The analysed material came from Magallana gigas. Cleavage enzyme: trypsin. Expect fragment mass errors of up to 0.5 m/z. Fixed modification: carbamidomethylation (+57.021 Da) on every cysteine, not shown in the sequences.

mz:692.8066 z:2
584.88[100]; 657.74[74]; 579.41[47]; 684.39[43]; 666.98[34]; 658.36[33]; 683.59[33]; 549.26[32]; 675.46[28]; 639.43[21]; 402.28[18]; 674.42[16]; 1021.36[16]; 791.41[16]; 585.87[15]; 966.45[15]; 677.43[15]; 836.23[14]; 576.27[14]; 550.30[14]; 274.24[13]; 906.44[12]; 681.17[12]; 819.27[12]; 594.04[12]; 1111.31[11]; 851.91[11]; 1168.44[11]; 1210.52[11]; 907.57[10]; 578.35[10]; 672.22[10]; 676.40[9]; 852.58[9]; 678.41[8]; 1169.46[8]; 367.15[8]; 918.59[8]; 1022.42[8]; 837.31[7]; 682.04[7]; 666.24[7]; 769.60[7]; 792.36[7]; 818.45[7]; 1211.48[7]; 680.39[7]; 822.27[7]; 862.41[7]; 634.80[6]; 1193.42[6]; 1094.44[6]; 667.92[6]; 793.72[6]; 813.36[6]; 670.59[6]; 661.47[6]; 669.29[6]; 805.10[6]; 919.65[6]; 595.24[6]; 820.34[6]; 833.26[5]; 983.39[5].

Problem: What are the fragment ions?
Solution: 274.24 is y2, 402.28 is y3, 549.26 is y4, 677.43 is y5, 791.41 is y6, 906.44 is y7, 1021.36 is y8, 1168.44 is y9, 584.88 is y9 2+, 594.04 is b5, 836.23 is b7, 983.39 is b8, 1111.31 is b9, 1210.52 is b10, 576.27 is b5-H2O, 818.45 is b7-H2O, 819.27 is b7-NH3, 966.45 is b8-NH3, 1094.44 is b9-NH3, 1193.42 is b10-NH3, 683.59 is precursor-H2O 2+, 550.30 is y4 isotope, 678.41 is y5 isotope, 792.36 is y6 isotope, 820.34 is b7-NH3 isotope, 837.31 is b7 isotope, 1022.42 is y8 isotope, 1169.46 is y9 isotope, 1211.48 is b10 isotope

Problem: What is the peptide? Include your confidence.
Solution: SEFDDNQFQVR
Certainty: 99%
Not ruled out: n/a